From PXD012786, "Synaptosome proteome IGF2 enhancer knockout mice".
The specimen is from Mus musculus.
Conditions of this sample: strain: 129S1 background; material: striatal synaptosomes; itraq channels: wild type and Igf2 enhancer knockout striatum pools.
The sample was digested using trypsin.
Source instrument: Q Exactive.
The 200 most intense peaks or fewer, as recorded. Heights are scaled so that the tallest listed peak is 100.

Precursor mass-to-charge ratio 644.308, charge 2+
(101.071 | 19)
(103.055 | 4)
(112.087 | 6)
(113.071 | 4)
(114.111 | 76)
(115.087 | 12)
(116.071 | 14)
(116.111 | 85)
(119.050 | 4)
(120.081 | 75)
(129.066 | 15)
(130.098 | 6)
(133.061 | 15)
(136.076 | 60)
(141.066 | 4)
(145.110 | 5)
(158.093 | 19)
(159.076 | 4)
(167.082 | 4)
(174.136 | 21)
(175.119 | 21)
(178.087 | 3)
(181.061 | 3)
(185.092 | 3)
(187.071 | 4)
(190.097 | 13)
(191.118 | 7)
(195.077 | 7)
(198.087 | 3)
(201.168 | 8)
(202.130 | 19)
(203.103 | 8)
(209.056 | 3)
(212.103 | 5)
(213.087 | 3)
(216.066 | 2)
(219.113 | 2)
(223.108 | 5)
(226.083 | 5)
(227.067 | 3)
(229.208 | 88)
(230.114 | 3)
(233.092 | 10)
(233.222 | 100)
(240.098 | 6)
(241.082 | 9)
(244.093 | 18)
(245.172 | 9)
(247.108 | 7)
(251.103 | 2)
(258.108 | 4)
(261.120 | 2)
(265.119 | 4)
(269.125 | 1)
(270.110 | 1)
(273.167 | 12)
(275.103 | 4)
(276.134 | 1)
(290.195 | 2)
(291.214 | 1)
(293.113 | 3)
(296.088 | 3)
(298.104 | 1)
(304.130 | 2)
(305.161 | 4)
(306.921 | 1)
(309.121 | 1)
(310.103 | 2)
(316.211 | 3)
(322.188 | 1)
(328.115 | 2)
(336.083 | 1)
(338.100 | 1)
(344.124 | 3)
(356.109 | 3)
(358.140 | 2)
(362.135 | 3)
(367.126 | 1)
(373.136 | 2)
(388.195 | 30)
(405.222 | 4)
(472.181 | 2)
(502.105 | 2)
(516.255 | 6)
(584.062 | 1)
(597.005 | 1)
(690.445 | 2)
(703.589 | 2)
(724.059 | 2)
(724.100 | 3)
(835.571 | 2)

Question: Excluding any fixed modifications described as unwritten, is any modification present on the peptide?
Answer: Yes. What should be reported: an iTRAQ 4-plex tag on the N-terminus.

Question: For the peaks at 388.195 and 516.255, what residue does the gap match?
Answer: The gap amounts to 128.060; the matching residue is glutamine (Q) at residue mass 128.059.

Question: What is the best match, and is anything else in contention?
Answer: (itraq4)-GADQEYSAFR
How sure: 98%

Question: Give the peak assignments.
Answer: 175.119 = y1 | 322.188 = y2 | 202.130 = b1 | 273.167 = b2 | 388.195 = b3 | 516.255 = b4 | 158.093 = y1-NH3 | 305.161 = y2-NH3 | 174.136 = a1 | 245.172 = a2 | 373.136 = int DQE | 101.071 = immonium Q | 112.087 = immonium R-NH3 | 120.081 = immonium F | 136.076 = immonium Y | 145.110 = cleaved tag | 114.111 = reporter ion | 116.111 = reporter ion

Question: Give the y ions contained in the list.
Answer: y1 and y2.